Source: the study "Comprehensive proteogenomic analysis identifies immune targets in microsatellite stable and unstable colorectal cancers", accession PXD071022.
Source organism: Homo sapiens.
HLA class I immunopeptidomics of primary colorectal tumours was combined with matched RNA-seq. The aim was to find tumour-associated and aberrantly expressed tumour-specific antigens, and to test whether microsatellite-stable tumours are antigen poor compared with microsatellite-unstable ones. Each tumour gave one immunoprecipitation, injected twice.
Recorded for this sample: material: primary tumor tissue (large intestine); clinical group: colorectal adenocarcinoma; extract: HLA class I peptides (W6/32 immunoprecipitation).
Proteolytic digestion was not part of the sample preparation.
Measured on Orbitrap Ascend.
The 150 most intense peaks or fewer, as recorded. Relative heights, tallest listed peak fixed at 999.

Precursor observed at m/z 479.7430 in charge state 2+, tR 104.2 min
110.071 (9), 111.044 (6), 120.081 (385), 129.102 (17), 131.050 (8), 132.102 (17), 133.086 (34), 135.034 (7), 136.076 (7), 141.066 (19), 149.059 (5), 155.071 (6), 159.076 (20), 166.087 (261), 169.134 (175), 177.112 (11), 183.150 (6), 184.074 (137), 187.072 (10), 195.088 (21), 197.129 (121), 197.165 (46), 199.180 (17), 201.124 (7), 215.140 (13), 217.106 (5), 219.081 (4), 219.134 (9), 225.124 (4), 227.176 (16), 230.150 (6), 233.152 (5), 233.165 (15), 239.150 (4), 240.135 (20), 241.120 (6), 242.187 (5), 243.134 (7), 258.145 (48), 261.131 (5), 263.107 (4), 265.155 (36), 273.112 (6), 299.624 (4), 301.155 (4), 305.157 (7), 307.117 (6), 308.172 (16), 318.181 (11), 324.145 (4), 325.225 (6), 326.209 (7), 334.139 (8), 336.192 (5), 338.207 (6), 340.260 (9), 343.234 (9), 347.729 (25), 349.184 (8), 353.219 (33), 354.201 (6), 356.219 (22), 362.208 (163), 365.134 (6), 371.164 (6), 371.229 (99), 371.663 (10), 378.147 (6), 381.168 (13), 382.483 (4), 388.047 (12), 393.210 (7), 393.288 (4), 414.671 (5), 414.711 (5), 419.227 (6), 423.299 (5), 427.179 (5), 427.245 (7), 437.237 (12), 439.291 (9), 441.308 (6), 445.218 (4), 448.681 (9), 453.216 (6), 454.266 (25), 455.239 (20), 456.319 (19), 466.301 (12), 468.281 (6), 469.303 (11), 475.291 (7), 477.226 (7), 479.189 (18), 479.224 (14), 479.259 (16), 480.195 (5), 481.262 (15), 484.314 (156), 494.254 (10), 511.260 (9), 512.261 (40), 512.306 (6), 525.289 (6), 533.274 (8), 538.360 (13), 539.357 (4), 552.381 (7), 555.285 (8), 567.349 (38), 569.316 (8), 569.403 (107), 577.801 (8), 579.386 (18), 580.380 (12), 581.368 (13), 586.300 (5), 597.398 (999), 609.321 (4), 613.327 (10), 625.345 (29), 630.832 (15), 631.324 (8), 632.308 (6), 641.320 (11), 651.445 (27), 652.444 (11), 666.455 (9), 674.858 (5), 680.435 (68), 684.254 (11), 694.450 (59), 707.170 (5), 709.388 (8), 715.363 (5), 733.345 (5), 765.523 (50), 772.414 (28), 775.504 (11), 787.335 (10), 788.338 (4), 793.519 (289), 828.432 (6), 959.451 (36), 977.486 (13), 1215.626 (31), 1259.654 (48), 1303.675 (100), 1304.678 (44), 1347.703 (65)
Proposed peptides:
* GEFLGHWL [0.90]
Modifications: none | Formula: C47H63N11O11 | Precursor mass error: +0.6 ppm | Share of listed intensity explained: 12% | Bond coverage: 6 of 7 | Protein: Metallophosphoesterase 1 (MPPE1, Q53F39) | Measured neutral mass: 957.471 Da | Residues the ladder does not order: G1-E2
Fragment ions: y1 +L 132.102 | y2 +W 318.181 | y3 +H 455.239 | y4 +G 512.261 | y5 +L 625.345 | y6 +F 772.414 | b2 +GE 187.072 | b3 +F 334.139 | y4-H2O 494.254 | a2 159.076 | imm(H) 110.071 | imm(F) 120.081
Likely co-fragmented peptide: KEILIPVF (2+, m/z 479.80): y1 166.087 | b2 258.145 | y2 265.155 | y3 362.208 | b3 371.229 | y4 475.291 | b4 484.314 | b5 597.398 | b6 694.450 | b7 793.519